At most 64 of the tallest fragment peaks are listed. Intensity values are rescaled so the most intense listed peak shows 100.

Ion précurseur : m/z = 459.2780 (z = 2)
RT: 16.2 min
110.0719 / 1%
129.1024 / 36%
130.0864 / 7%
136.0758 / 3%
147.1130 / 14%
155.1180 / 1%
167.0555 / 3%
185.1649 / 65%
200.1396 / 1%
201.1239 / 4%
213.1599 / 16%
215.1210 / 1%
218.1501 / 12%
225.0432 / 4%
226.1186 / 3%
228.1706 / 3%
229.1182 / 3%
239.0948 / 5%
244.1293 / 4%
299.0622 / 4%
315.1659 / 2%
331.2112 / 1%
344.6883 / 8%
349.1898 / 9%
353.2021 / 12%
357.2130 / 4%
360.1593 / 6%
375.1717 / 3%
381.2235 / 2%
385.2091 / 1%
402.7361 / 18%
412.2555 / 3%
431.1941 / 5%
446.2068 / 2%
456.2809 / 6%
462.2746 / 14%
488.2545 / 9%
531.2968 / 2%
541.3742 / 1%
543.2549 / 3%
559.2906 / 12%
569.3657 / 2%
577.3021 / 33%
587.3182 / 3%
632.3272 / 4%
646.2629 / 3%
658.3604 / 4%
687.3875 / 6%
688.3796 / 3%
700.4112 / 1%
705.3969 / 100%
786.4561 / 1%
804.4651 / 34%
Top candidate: IVKDIMAK - almost certain
Explained intensity: 88% | Bonds covered: 7 of 7 | Organism: Homo sapiens | Precursor neutral mass: 916.541 Da | Residues the ladder does not order: none
What each peak is: y1-H2O = 129.1024, y1-NH3 = 130.0864, y1 = 147.1130, a2 = 185.1649, y2-H2O = 200.1396, y2-NH3 = 201.1239, b2 = 213.1599, y2 = 218.1501, VK internal = 228.1706, DI internal = 229.1182, KD internal = 244.1293, y6-NH3²⁺ = 344.6883, y3 = 349.1898, y6²⁺ = 353.2021, KDI internal = 357.2130, DIM internal = 360.1593, y7²⁺ = 402.7361, DIMA internal = 431.1941, b4 = 456.2809, y4 = 462.2746, KDIM internal = 488.2545, a5 = 541.3742, y5-H2O = 559.2906, b5 = 569.3657, y5 = 577.3021, y6-H2O = 687.3875, b6 = 700.4112, y6 = 705.3969, y7-H2O = 786.4561, y7 = 804.4651

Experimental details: Source organism: Homo sapiens. Proteins were subjected to digestion with trypsin. Fragmentation type: HCD.